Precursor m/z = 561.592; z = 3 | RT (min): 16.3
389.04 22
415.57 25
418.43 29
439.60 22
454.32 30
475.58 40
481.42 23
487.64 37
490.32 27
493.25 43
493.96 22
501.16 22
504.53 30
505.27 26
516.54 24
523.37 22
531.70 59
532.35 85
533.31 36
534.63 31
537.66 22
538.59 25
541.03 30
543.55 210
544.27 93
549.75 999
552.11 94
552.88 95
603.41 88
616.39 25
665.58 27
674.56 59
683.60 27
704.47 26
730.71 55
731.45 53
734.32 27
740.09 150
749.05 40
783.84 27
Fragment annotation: y4+ = 532.35; y4+ iso1 = 533.31; y5+ = 603.41; y6+ = 704.47; b8+ = 734.32; y15-H2O++ = 740.09
Leading candidate: VSMGSSNATGSTAEQQK
Conf.: probable
Close rivals: n/a
Formula: C65H111N21O29S
Cleavages seen: 4 of 16
Observed mass: 1681.754 Da

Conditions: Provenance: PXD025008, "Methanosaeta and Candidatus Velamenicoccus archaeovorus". Recorded for this sample: run type: fraction series; organism: Methanosaeta and Candidatus Velamenicoccus archaeovorus (enrichment culture); material: cells; medium: methanogenic medium with limonene as carbon source; extract: 10 000 S pellet (10kS cells); fraction: gel slice 01. Protease: trypsin. Spectra were acquired by CID fragmentation; the instrument was LTQ Orbitrap Velos. The fragment scans are low resolution (about ±0.5 m/z).